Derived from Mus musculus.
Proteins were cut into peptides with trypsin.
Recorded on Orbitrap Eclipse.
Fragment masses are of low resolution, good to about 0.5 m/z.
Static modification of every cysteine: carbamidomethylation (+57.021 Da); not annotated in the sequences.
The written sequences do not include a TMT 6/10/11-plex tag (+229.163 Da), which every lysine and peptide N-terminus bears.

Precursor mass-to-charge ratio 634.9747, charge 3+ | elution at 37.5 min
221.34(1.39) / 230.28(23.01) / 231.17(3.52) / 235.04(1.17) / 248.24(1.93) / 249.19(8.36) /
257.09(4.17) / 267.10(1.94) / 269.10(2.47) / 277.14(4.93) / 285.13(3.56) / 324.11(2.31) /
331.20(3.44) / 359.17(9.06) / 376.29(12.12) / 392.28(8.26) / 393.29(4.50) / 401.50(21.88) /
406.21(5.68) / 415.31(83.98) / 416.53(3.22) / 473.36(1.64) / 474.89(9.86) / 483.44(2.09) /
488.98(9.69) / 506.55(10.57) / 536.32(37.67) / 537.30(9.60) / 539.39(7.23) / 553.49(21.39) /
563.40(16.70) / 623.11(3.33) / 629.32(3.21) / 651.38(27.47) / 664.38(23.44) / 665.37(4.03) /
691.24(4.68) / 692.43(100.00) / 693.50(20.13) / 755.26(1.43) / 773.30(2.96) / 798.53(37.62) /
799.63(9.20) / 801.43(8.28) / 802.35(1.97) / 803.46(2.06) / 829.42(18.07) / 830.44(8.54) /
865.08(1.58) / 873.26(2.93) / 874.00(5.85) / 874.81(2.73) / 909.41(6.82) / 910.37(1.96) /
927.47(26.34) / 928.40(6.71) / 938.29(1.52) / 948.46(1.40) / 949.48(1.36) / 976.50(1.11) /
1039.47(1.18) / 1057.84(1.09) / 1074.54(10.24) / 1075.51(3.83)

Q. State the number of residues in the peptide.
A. The peptide is 11 residues long.

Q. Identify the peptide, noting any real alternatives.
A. EFGEHFEFDCK (confidence 99%)

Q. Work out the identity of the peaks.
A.
a1 331.20
b1 359.17
y1 376.29
b5-H2O++ 406.21
b5++ 415.31
b6++ 488.98
y2 536.32
y2 isotope 537.30
b7++ 553.49
b3 563.40
y3 651.38
a4 664.38
b4 692.43
b4 isotope 693.50
y4 798.53
y4 isotope 799.63
b5 829.42
b5 isotope 830.44
y5 927.47
y5 isotope 928.40
b6 976.50
y6 1074.54
y6 isotope 1075.51

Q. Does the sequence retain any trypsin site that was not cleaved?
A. The peptide contains none.

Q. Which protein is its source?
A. Mucin-2 (Muc2, Q80Z19), residues 4222 to 4232; number of other genes with the same peptide: 1.

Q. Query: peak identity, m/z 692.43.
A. That's b4 at m/z 692.43, in other words the first 4 residues (EFGE), charge 1+.

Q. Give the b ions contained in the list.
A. b1, b3, b4, b5, b6 and b7.